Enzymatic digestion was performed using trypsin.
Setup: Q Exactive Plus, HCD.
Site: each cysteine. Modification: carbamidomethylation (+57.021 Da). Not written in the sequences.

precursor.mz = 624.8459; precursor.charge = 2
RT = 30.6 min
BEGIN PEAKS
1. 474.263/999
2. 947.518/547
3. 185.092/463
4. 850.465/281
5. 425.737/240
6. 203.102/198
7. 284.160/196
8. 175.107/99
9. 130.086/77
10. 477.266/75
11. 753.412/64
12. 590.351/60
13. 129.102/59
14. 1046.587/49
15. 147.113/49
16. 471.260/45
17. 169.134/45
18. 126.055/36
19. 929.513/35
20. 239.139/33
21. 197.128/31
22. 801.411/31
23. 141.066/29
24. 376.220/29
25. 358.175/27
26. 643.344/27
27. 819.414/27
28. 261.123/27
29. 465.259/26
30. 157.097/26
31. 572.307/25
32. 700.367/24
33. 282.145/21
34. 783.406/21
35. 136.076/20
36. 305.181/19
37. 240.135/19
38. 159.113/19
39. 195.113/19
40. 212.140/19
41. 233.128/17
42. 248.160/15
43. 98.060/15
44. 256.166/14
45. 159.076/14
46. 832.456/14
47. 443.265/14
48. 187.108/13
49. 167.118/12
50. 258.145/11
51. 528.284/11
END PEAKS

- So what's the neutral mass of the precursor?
  1247.677 Da; that is (m/z − 1.00728) times 2.

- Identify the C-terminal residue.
  Residue: lysine (K).

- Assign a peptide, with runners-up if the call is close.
  TTVPPYITAGTK (prob. 0.99)

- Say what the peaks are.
  129.102 y1-18, 130.086 y1-17, 136.076 Imm-Y, 141.066 int(GT-18), 147.113 y1, 159.076 int(GT), 167.118 int(PP-28), 169.134 int(VP-28), 175.107 a2, 185.092 b2-18, 195.113 int(PP), 197.128 int(VP), 203.102 b2, 233.128 int(PY-28), 248.160 y2, 261.123 int(PY), 284.160 b3-18, 305.181 y3, 358.175 int(PPY), 376.220 y4, 425.737 y8^2, 465.259 y9-18^2, 471.260 int(PPYI), 474.263 y9^2, 477.266 y5, 572.307 int(PPYIT), 590.351 y6, 643.344 int(PPYITA), 753.412 y7, 832.456 y8-18, 850.465 y8, 929.513 y9-18, 947.518 y9, 1046.587 y10

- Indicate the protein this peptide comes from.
  Elongation factor P (efp, B8H1A0), residues 161 to 172.

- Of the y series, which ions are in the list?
  y1, y2, y3, y4, y5, y6, y7, y8, y9 and y10.